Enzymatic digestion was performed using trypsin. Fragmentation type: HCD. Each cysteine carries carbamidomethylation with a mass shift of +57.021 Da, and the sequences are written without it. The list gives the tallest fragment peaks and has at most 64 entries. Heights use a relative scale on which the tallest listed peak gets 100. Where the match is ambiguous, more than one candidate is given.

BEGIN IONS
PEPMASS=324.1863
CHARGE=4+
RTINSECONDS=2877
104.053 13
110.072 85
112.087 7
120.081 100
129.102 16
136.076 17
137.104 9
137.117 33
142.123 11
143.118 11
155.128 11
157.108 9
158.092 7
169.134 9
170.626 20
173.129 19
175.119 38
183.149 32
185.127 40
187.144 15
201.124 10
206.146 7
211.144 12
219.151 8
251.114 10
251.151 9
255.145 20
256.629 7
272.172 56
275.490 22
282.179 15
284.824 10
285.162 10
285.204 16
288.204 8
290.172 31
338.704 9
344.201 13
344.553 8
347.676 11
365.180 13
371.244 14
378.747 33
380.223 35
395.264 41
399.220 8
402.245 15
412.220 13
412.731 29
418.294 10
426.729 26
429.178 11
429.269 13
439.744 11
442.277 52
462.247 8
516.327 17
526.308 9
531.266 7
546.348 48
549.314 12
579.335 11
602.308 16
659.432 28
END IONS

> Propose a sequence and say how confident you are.
RKMADLHAVPR
Probability: 99%

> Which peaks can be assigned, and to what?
{"110.072": "immonium H", "272.172": "y2", "442.277": "y4", "175.119": "y1", "290.172": "y5 2+", "426.729": "b7 2+", "255.145": "y2-NH3", "602.308": "b5", "285.204": "b2", "371.244": "y3", "104.053": "immonium M", "579.335": "y5", "439.744": "y8 2+", "284.824": "b7 3+", "285.162": "y10 4+", "157.108": "y1-H2O", "399.220": "b3-NH3", "462.247": "b8 2+", "158.092": "y1-NH3", "112.087": "immonium R-NH3"}